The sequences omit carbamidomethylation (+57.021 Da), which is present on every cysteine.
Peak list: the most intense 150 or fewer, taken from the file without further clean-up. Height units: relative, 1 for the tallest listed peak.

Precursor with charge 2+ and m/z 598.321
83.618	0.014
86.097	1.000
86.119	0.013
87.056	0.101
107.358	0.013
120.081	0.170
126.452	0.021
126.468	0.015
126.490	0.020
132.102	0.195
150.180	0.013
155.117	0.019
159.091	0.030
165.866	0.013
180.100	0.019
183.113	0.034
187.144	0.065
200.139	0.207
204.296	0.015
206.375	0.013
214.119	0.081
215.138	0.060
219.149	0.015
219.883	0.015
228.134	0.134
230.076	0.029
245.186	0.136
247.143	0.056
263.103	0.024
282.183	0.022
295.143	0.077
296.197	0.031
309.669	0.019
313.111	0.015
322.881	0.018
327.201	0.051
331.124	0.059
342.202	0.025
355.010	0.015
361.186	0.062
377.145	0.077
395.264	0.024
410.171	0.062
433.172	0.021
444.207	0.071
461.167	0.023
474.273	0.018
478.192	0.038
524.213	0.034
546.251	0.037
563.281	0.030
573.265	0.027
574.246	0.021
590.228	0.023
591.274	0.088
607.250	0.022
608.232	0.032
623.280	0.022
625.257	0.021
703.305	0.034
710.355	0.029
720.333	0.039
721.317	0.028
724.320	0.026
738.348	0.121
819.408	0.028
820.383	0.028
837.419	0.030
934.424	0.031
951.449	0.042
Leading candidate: LTNDFFVNLL
Chance of being right: 99%
Calculated mass: 1194.6285 Da
Matched intensity: 83%
Bonds covered: 7 of 9
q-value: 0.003
Species: Sordaria macrospora
Order not fixed by the main ion series: L1-T2, N3-D4
Assigned peaks: y1+ (132.102), y2+ (245.186), b2+ (215.138), b4+ (444.207), b5+ (591.274), b6+ (738.348), b7+ (837.419), b8+ (951.449), y3-NH3+ (342.202), b5-H2O+ (573.265), b5-NH3+ (574.246), b6-H2O+ (720.333), b6-NH3+ (721.317), b7-H2O+ (819.408), b7-NH3+ (820.383), b8-NH3+ (934.424), a2+ (187.144), a5+ (563.281), NL-CO internal (200.139), VN internal (214.119), FV-CO internal (219.149), NL internal (228.134), ND internal (230.076), FV internal (247.143), DF internal (263.103), FF internal (295.143), TND-H2O internal (313.111), VNL internal (327.201), TND internal (331.124), FVN internal (361.186), NDF internal (377.145), DFF internal (410.171), FVNL internal (474.273), TNDF internal (478.192), NDFF internal (524.213), L/I immonium (86.097), N immonium (87.056), F immonium (120.081)

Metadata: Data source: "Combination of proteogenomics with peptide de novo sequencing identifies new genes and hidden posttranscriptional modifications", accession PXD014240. The sample was taken from Sordaria macrospora. Peptides were generated by digestion with trypsin.